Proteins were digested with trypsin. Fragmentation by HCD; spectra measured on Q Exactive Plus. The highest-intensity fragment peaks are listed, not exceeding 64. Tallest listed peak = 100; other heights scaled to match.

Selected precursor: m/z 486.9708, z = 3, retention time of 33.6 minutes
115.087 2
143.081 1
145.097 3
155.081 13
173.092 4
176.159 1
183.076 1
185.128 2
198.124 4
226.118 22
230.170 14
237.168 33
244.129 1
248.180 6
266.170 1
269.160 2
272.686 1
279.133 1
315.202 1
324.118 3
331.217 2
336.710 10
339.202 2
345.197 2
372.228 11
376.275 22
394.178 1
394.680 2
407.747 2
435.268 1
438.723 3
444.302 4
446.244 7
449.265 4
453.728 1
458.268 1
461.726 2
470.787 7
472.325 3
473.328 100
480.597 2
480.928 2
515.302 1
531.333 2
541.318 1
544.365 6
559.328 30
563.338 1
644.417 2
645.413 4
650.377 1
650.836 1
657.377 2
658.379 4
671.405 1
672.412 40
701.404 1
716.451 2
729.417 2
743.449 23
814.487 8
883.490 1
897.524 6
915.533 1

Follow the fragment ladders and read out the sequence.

In neutral form, the 3+ precursor at m/z 486.9708 has a mass of 1457.891 Da.

Series: y; read from: C-terminus; start: water plus a proton (19.018):
y1 376.275: +357.257 = K(+229.16)
y2 473.328: +97.053 = P
y3 544.365: +71.037 = A
y4 645.413: +101.048 = T
y5 716.451: +71.038 = A
The last y ion falls 742.45 short of MH+, which corresponds to residues not identified by this step

Reading from the N-terminal end, the b series starts at a proton (1.007):
b1 345.197: +344.190 = D with the terminal +229.16
b2 446.244: +101.047 = T
b3 559.328: +113.084 = L/I
b4 672.412: +113.084 = L/I
b5 743.449: +71.037 = A
b6 814.487: +71.038 = A
b7 915.533: +101.046 = T
Step from the last b ion to MH+ less water: 525.35 = residues not identified by this step

The matched sequence, [TMT6plex]-DTILAATAPK[TMT6plex], has a theoretical mass of 1457.886 Da. The steps do not tell L from I, so the letters chosen there are not shown by the ladders.

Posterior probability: 99%
Peak assignments: {"y_1": 376.275, "y_2": 473.328, "y_2^2": 237.168, "y_3": 544.365, "y_3^2": 272.686, "y_4": 645.413, "y_5": 716.451, "b_1": 345.197, "b_2": 446.244, "b_3": 559.328, "b_4": 672.412, "b_5": 743.449, "b_6": 814.487, "b_7": 915.533, "b_3-H2O": 541.318, "b_7-H2O": 897.524, "a_3": 531.333, "a_4": 644.417, "int(AA-CO)": 115.087, "int(AA)": 143.081, "int(AT-CO)": 145.097, "int(AT-H2O)": 155.081, "int(AT)": 173.092, "int(LA)": 185.128, "int(AAT-H2O)": 226.118, "int(AAT)": 244.129, "cleaved tag": 230.170}